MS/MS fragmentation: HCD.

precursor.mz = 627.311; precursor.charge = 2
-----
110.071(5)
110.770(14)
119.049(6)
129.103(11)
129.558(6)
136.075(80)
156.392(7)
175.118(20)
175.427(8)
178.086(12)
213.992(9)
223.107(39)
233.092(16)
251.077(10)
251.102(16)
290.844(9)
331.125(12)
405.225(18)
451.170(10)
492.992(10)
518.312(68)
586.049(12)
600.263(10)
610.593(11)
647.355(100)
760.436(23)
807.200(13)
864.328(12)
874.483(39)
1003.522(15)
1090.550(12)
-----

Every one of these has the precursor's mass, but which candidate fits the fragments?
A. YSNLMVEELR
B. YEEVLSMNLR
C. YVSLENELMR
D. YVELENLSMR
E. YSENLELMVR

Answer: E
Ion types: b and y; matched: 4 for A, 2 for B, 2 for C, 2 for D and 9 for E.

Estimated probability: 0.99
Fragment matches: 647.355 y5; 136.075 imm Y; 518.312 y4; 874.483 y7; 223.107 a2; 760.436 y6; 175.118 y1; 405.225 y3; 251.102 b2; 233.092 b2-H2O; 1003.522 y8; 1090.550 y9; 331.125 int(SEN)